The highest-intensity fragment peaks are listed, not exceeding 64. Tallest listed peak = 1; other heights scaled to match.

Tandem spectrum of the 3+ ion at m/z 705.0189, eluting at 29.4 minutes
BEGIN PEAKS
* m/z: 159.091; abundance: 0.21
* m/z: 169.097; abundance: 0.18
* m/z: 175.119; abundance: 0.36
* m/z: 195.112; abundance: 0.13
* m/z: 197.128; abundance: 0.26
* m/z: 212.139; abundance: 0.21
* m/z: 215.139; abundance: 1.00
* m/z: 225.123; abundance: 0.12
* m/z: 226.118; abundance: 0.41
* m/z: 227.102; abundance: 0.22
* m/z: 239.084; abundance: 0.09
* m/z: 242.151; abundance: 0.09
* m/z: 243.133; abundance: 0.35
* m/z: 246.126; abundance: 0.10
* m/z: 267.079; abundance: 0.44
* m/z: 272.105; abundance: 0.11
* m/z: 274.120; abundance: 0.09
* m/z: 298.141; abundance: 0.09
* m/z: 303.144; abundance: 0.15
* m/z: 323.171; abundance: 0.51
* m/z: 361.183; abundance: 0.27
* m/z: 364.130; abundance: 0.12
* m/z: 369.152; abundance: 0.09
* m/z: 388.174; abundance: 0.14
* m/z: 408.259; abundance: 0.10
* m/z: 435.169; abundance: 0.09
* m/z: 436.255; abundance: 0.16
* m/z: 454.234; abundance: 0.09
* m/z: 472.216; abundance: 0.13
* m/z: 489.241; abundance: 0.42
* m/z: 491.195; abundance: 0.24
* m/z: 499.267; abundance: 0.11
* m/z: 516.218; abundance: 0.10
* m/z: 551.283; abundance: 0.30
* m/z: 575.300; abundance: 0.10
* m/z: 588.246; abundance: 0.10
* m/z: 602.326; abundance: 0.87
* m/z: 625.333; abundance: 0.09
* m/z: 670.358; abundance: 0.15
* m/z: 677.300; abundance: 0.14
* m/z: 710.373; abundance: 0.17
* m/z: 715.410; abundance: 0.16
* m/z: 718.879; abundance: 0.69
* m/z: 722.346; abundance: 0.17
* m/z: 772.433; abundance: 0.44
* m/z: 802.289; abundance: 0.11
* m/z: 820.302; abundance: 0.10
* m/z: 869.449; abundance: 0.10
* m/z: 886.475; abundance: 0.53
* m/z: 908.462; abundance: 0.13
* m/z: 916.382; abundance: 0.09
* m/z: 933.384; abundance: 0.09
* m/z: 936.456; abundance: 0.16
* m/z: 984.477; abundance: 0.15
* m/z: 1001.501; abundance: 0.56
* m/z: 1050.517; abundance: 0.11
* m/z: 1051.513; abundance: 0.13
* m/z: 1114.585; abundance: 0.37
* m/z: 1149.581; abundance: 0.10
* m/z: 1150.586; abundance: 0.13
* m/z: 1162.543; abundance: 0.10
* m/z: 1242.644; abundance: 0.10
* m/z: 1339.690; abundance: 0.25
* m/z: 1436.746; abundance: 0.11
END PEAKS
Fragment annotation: y1 175.119, y3 361.183, y4 489.241, y5 602.326, y6 715.410, y7 772.433, y8 886.475, y9 1001.501, y10 1114.585, y11 1242.644, y12 1339.690, y12^2 670.358, y13 1436.746, y13^2 718.879, b2 243.133, b6 677.300, y4-NH3 472.216, y8-NH3 869.449, y9-NH3 984.477, y13-NH3^2 710.373, b2-H2O 225.123, b4-H2O 491.195, b5-H2O 588.246, a2 215.139, internal PA 169.097, internal PP 195.112, internal PQ 226.118, internal YC-CO 239.084, internal QI 242.151, internal YC 267.079, internal CPA 272.105, internal PPQ 323.171, internal YCP 364.130, internal YCPA 435.169, internal PPQI 436.255, internal PPQID 551.283
Proposed peptide: EIYCPAPPQIDNGIIQGER
Match probability: 99%
Mods: none; Chemical formula: C92H145N25O30S; Mass error: +1.8 ppm; Intensity explained: 74%; Observed mass: 2112.035 Da; Residues whose order the peaks leave open: E1-I2, Y3-A6, G17-E18

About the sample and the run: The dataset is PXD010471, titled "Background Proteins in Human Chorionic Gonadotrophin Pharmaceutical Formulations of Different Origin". The analysed material came from Homo sapiens. The protein sample was treated with trypsin for digestion. Instrument used: Q Exactive. Fragmentation used: HCD.